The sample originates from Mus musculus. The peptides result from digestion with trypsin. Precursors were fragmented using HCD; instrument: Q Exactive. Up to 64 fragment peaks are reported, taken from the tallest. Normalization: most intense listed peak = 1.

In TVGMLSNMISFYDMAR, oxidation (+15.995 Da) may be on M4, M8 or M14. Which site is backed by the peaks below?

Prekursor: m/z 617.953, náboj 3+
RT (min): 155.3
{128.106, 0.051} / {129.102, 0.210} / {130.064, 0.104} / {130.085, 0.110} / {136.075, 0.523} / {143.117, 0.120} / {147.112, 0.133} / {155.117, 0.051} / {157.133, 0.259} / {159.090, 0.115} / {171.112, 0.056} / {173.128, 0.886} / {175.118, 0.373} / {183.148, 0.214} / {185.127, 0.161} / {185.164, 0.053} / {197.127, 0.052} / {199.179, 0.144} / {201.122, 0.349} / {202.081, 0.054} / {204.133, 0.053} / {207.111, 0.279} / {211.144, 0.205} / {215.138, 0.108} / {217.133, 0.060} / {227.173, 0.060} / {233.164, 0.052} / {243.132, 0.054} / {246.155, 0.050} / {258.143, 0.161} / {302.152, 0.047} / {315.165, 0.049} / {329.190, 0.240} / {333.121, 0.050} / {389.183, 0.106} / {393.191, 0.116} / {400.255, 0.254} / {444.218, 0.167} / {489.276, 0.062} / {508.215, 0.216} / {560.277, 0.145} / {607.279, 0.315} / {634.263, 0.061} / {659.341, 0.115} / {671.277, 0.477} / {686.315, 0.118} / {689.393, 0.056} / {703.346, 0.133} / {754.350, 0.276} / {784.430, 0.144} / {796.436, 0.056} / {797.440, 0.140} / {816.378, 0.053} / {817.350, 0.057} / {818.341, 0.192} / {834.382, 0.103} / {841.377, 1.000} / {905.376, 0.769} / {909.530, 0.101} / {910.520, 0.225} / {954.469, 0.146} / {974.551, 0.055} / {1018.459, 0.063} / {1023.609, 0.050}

The modified residue is M14: TVGMLSNMISFYDM(+15.99)AR. The ion evidence from y4 at 508.215, y5 at 671.277 and y7 at 905.376 matches a modified M14 and not a modification on M8. M14, not M4, is consistent with y4 at 508.215, y5 at 671.277 and y7 at 905.376.

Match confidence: very strong
Peak assignments: 136.075 (imm Y), 173.128 (a2), 175.118 (y1), 201.122 (b2), 202.081 (internal SN), 246.155 (y2), 258.143 (b3), 302.152 (internal GML), 315.165 (internal LSN), 329.190 (y3-64), 333.121 (internal SNM), 389.183 (b4), 393.191 (y3), 444.218 (y4-64), 508.215 (y4), 607.279 (y5-64), 671.277 (y5), 686.315 (b7-17), 703.346 (b7), 754.350 (y6-64), 817.350 (b8-17), 818.341 (y6), 834.382 (b8), 841.377 (y7-64), 905.376 (y7), 1018.459 (y8)